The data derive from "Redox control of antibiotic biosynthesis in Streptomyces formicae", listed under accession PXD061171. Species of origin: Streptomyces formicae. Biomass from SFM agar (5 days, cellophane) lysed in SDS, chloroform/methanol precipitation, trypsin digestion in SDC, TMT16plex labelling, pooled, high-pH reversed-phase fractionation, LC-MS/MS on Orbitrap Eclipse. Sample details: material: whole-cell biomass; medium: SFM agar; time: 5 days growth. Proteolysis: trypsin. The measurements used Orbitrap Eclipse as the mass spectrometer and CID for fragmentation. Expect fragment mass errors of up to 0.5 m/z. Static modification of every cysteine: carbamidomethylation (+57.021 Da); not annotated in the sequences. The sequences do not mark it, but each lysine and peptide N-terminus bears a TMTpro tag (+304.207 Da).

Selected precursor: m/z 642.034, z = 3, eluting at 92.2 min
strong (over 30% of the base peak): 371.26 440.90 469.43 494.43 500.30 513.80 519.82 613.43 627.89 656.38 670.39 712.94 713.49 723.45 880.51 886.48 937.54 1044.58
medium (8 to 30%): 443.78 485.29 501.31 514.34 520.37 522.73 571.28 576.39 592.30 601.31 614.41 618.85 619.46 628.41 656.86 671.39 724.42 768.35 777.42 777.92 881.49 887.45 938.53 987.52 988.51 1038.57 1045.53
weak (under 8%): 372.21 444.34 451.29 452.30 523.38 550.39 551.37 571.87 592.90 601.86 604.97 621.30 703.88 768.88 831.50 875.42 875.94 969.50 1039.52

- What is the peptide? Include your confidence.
  - SLAFYTGPLGLEPVR (prob. 99%)

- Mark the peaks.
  {"371.26": "y3", "500.30": "y4", "613.43": "y5", "670.39": "y6", "880.51": "y8", "440.90": "y8++", "937.54": "y9", "469.43": "y9++", "1038.57": "y10", "519.82": "y10++", "601.31": "y11++", "576.39": "b3", "723.45": "b4", "886.48": "b5", "987.52": "b6", "1044.58": "b7", "522.73": "b7++", "571.28": "b8++", "627.89": "b9++", "656.38": "b10++", "712.94": "b11++", "777.42": "b12++", "875.42": "b14++", "592.30": "y11-H2O++", "969.50": "b6-H2O", "513.80": "b7-H2O++", "618.85": "b9-H2O++", "703.88": "b11-H2O++", "372.21": "y3 isotope", "501.31": "y4 isotope", "614.41": "y5 isotope", "671.39": "y6 isotope", "724.42": "b4 isotope", "881.49": "y8 isotope", "887.45": "b5 isotope", "938.53": "y9 isotope", "988.51": "b6 isotope", "1039.52": "y10 isotope", "1045.53": "b7 isotope"}

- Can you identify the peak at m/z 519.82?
  The signal at m/z 519.82 is annotated y10++: the last 10 residues (TGPLGLEPVR), charge 2+.